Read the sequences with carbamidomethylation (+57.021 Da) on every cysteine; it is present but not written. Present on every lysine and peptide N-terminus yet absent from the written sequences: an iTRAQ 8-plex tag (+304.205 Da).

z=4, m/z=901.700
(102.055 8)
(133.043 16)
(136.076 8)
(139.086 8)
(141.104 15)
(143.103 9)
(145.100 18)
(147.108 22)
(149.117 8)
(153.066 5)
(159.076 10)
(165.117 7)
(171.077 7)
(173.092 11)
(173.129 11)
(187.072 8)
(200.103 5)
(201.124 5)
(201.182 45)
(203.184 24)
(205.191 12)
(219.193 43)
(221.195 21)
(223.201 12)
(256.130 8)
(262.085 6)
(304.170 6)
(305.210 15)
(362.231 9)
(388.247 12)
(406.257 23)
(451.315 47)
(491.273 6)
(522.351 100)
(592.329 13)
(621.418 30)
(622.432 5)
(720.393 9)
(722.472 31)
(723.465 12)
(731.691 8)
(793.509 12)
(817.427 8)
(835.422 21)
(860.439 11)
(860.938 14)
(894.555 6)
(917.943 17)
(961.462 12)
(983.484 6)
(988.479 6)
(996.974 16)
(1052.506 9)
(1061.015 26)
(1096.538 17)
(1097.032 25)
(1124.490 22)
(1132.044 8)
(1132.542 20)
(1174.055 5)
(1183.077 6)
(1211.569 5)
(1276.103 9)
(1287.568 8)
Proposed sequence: unassigned
Measured neutral mass: 3602.771 Da

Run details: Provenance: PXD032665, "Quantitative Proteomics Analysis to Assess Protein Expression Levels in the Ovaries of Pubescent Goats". The biological source of the sample is Capra hircus. Protein cleavage by trypsin. The instrument was Q Exactive HF.